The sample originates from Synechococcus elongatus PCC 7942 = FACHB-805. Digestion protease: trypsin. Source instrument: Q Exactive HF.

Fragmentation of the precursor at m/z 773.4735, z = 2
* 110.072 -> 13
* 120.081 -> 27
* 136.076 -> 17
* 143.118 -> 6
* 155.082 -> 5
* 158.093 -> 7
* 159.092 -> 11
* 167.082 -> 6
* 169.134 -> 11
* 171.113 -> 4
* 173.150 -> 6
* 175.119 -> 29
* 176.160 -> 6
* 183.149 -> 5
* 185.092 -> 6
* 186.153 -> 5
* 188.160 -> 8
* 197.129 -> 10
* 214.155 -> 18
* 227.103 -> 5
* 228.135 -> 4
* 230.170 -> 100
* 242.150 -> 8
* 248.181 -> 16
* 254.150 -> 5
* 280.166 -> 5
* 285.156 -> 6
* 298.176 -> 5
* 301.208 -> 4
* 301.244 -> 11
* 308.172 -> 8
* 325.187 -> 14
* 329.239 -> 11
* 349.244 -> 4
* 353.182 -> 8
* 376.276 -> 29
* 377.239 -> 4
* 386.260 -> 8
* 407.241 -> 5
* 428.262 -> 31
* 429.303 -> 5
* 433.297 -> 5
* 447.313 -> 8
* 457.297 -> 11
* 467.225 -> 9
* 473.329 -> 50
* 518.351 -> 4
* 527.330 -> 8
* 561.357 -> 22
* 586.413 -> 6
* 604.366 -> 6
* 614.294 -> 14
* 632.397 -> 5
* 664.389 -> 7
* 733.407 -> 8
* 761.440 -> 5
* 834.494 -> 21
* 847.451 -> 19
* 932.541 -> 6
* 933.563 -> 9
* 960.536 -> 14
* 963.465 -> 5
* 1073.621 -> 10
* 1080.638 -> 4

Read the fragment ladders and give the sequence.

The precursor has m/z 773.4735 and charge 2+, which gives a neutral mass of 1544.932 Da.

y series, reading in from the C-terminus, initial value water plus a proton (19.018):
y1 376.276: +357.258 = K(+229.16)
y2 473.329: +97.053 = P
y3 586.413: +113.084 = L/I
Remaining mass between the last y ion and MH+: 959.53 = a stretch that the mass alone does not identify

Take a proton (1.007) as the start and read the b series from the N-terminus:
b1 329.239: +328.232 = V with the terminal +229.16
b2 386.260: +57.021 = G
b3 457.297: +71.037 = A
b4 604.366: +147.069 = F
b5 733.407: +129.041 = E
b6 847.451: +114.044 = N
b7 960.536: +113.085 = L/I
b8 1073.621: +113.085 = L/I
Subtract the last b ion from the whole peptide (MH+, less water): 454.31 = a gap, perhaps K(+229.16) + P

The matching peptide is [TMT6plex]-VGAFENLLPK[TMT6plex]; 1544.933 Da is its calculated mass. The ladders do not distinguish L from I.

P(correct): 99%
Labelled peaks: cleaved tag 230.170, y2 473.329, y1 376.276, immonium F 120.081, b6 847.451, b7 960.536, b3 457.297, a1 301.244, b1 329.239, b8 1073.621, b2 386.260, b5 733.407, a7 932.541, b4 604.366, y3 586.413, a3 429.303